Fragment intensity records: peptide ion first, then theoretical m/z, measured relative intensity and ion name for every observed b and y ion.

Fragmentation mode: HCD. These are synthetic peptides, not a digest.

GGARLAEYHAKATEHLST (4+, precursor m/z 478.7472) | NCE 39
<peaks>
115.050(11) b2
120.066(81) y1
171.598(6) b4++
186.087(2) b3
207.098(29) y2
228.140(3) b5++
263.658(2) b6++
328.180(2) b7++
342.188(34) b4
379.688(3) y7++
409.711(2) b8++
455.272(13) b5
457.241(5) y4
478.241(40) b9++
513.759(15) b10++
526.310(23) b6
531.602(27) b15+++
569.297(3) b16+++
576.301(3) y15+++
577.807(8) b11++
586.283(2) y5
613.325(11) b12++
655.352(100) b7
663.849(4) b13++
728.371(7) b14++
758.368(2) y7
796.900(6) b15++
818.416(57) b8
955.474(9) b9
957.500(2) y9
1026.512(7) b10
</peaks>

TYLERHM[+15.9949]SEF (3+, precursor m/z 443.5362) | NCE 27
<peaks>
166.086(45) y1
265.118(16) b2
378.202(1) b3
382.161(2) y3
400.706(3) b6++
411.682(3) y6++
474.224(10) b7++
476.203(6) y7++
517.740(21) b8++
529.196(2) y4
532.745(100) y8++
582.261(46) b9++
614.277(52) y9++
800.405(4) b6
822.356(3) y6
951.399(4) y7
</peaks>

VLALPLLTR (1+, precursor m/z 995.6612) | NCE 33
<peaks>
175.119(100) y1
213.160(30) b2
284.197(96) b3
397.281(25) b4
494.334(20) b5
599.388(51) y5
607.418(28) b6
720.502(13) b7
</peaks>

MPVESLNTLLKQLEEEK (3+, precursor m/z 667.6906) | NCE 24
<peaks>
147.113(7) y1
229.101(12) b2
276.155(12) y2
328.169(20) b3
388.195(2) y6++
405.198(6) y3
452.243(5) y7++
457.212(7) b4
508.785(4) y8++
534.241(3) y4
544.244(2) b5
565.327(2) y9++
647.325(6) y5
672.872(3) y11++
677.874(3) b12++
729.414(5) y12++
771.371(2) b7
772.930(27) y13++
775.383(9) y6
798.937(4) b14++
837.451(61) y14++
863.458(8) b15++
872.418(5) b8
886.986(64) y15++
903.478(7) y7
927.979(3) b16++
935.512(100) y16++
985.502(2) b9
1016.562(5) y8
1098.586(3) b10
</peaks>

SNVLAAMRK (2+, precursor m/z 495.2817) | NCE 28
<peaks>
147.113(80) y1
202.082(87) b2
301.151(51) b3
394.744(13) y7++
434.254(13) y3
505.292(32) y4
576.329(81) y5
689.413(100) y6
788.481(28) y7
843.451(18) b8
</peaks>

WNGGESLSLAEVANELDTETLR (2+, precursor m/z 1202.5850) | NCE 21
<peaks>
175.119(27) y1
389.251(22) y3
518.293(15) y4
544.215(13) b5
619.341(28) y5
734.368(41) y6
744.331(20) b7
847.452(32) y7
944.447(26) b9
1015.484(20) b10
1052.524(41) y20++
1090.537(52) y9
1144.527(19) b11
1161.575(100) y10
1243.595(34) b12
1260.643(40) y11
1314.632(27) b13
1389.686(37) y12
1460.723(51) y13
1557.718(10) b15
1573.807(19) y14
1660.839(31) y15
</peaks>

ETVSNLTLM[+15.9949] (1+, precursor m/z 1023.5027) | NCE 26
<peaks>
166.053(37) y1
231.098(3) b2
279.137(56) y2
330.166(6) b3
380.185(62) y3
417.198(6) b4
493.269(60) y4
531.241(19) b5
607.312(33) y5
644.325(100) b6
694.344(45) y6
745.373(55) b7
793.412(15) y7
858.457(32) b8
</peaks>

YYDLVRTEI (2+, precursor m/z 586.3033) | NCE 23
<peaks>
132.102(7) y1
327.134(20) b2
442.161(17) b3
518.293(14) y4
520.756(10) b8++
617.362(22) y5
730.446(16) y6
845.473(100) y7
1008.536(14) y8
</peaks>

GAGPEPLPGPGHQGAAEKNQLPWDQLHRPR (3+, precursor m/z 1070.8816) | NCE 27
<peaks>
175.119(3) y1
272.172(15) y2
283.140(6) b4
403.741(36) y6++
412.183(34) b5
428.273(3) y3
509.235(7) b6
565.332(4) y4
602.820(24) y9++
622.320(95) b7
659.362(4) y10++
719.372(4) b8
776.394(8) b9
780.413(4) y12++
806.474(29) y6
844.461(10) y13++
1008.530(7) y17++
1052.532(10) b22++
1141.089(4) y19++
1203.085(5) b24++
1204.633(5) y9
1218.126(16) y21++
1246.636(9) y22++
1295.163(100) y23++
1392.186(6) b27++
1400.231(25) y25++
</peaks>